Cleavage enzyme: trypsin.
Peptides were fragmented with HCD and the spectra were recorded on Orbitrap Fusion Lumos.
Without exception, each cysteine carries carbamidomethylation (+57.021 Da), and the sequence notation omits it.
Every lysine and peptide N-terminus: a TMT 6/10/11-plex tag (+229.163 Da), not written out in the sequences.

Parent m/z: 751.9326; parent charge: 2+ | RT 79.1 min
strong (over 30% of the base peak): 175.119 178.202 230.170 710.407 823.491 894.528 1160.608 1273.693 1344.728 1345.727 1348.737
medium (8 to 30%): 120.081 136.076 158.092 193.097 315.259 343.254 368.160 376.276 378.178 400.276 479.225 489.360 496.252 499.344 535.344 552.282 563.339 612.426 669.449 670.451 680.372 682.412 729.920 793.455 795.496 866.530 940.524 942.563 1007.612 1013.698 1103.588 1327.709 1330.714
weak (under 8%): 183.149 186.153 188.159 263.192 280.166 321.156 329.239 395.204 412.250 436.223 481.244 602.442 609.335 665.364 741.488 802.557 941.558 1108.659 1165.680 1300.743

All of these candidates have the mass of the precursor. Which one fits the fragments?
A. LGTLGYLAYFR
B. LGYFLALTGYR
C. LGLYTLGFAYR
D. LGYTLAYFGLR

Best fit: B
The counts of b and y ions that match are 5 for A, 18 for B, 6 for C and 7 for D.

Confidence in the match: almost certain, 99%
Fragment annotation: imm(F) at 120.081, imm(Y) at 136.076, y1-NH3 at 158.092, y1 at 175.119, cleaved tag at 230.170, a1 at 315.259, y2-NH3 at 321.156, b1 at 343.254, int GYF at 368.160, y3-NH3 at 378.178, y3 at 395.204, b2 at 400.276, y4-NH3 at 479.225, int GYFL at 481.244, y4 at 496.252, a3 at 535.344, b3 at 563.339, y5 at 609.335, y6 at 680.372, a4 at 682.412, b4 at 710.407, y7 at 793.455, a5 at 795.496, b5 at 823.491, a6 at 866.530, b6 at 894.528, y8 at 940.524, b7 at 1007.612, y9 at 1103.588, b8 at 1108.659, y10 at 1160.608, b9 at 1165.680
Likely co-fragmented peptide: VAVLGASGGIGQPLSLLLK, charge 3, m/z 751.14; its peaks: y1 at 376.276, y2 at 489.360, b3 at 499.344, y3 at 602.442, b4 at 612.426, b5 at 669.449, y5 at 802.557, b9 at 941.558